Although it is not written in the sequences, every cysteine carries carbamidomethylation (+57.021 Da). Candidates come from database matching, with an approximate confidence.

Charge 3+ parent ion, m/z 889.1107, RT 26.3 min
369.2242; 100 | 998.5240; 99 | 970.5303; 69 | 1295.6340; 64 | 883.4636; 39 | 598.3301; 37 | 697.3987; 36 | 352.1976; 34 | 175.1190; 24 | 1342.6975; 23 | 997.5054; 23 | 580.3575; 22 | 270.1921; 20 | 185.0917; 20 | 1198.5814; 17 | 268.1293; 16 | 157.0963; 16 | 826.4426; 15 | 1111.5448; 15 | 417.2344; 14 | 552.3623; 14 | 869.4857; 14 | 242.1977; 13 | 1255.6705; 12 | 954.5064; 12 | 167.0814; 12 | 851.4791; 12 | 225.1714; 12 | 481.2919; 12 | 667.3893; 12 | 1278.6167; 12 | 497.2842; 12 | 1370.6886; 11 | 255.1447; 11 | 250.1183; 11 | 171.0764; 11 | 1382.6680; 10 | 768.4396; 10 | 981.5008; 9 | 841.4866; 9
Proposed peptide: RIPGGVSTTEPSTSPSNNGEVTQPPR (confidence 0.99)
Calculated mass: 2664.3103 Da
Precursor error: -0.0 ppm
Matched intensity: 90%
Cleavages seen: 19 of 25
Observed mass: 2664.310 Da
Peak assignments:
369.2242; 100 = y3 | 998.5240; 99 = b10 | 970.5303; 69 = a10 | 1295.6340; 64 = y12 | 883.4636; 39 = y8 | 598.3301; 37 = y5 | 697.3987; 36 = y6 | 352.1976; 34 = y3-NH3 | 175.1190; 24 = y1 | 1342.6975; 23 = a14 | 997.5054; 23 = y9 | 580.3575; 22 = b6 | 270.1921; 20 = b2 | 185.0917; 20 = internal PS | 1198.5814; 17 = y11 | 268.1293; 16 = ? | 157.0963; 16 = internal GV | 826.4426; 15 = y7 | 1111.5448; 15 = y10 | 417.2344; 14 = ? | 552.3623; 14 = a6 | 869.4857; 14 = b9 | 242.1977; 13 = a2 | 1255.6705; 12 = ? | 954.5064; 12 = ? | 167.0814; 12 = internal PS-H2O | 851.4791; 12 = b9-H2O | 225.1714; 12 = ? | 481.2919; 12 = b5 | 667.3893; 12 = b7 | 1278.6167; 12 = y12-NH3 | 497.2842; 12 = y4 | 1370.6886; 11 = b14 | 255.1447; 11 = y2-NH3 | 250.1183; 11 = ? | 171.0764; 11 = ? | 1382.6680; 10 = y13 | 768.4396; 10 = b8 | 981.5008; 9 = b10-NH3 | 841.4866; 9 = a9

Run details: Experimental condition: run type: standard. Precursor fragmentation: HCD. Material: synthetic peptides.